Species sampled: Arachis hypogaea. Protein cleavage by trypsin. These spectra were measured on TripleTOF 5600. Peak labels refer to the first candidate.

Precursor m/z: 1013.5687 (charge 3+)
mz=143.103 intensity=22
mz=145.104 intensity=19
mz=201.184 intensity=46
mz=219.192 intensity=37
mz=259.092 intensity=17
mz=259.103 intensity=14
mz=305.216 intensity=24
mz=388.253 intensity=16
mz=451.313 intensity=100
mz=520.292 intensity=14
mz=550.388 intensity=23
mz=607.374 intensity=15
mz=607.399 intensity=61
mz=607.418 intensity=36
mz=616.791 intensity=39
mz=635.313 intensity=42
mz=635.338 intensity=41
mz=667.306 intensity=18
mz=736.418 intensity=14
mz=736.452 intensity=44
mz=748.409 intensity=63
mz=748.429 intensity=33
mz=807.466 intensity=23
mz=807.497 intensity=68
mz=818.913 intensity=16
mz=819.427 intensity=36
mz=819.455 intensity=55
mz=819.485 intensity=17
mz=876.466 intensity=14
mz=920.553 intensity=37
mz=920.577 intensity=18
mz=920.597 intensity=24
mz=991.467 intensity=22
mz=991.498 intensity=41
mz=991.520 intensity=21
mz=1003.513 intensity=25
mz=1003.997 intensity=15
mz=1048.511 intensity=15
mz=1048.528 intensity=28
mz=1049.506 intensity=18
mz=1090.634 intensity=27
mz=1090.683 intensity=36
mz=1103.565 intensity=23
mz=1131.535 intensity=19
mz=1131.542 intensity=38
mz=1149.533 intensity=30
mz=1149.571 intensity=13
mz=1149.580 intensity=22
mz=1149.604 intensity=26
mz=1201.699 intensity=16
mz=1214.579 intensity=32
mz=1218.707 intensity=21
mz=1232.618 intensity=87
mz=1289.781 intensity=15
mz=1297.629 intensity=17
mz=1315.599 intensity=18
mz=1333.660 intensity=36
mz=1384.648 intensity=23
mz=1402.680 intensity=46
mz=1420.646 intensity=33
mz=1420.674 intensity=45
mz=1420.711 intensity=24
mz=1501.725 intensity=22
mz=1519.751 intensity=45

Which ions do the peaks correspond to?
451.31 y1 +K(+304.21) | 550.39 y2 +V | 607.40 y3 +G | 736.45 y4 +E | 807.50 y5 +A | 920.58 y6 +I | 1090.68 y8 +GL | 1289.78 y10 +AQ | 635.34 b3 +(+304.21)-TND | 748.41 b4 +L | 819.46 b5 +A | 876.47 b6 +G | 991.50 b7 +D | 1048.53 b8 +G | 1149.57 b9 +T | 1201.70 y9-NH3 | 1131.54 b9-H2O | 1232.62 b10-H2O | 1333.66 b11-H2O | 1420.67 b12-H2O | 1519.75 b13-H2O

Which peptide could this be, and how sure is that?
(+304.21)-TNDLAGDGTTTSVVLAQGLIAEGVK(+304.21)
How sure: firm

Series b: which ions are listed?
b3, b4, b5, b6, b7, b8 and b9.

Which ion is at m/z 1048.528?
The ion at m/z 1048.528 is b8, corresponding to the first 8 residues (TNDLAGDG), charge 1+.

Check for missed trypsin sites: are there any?
Count: 0.

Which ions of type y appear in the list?
y1, y2, y3, y4, y5, y6, y8 and y10.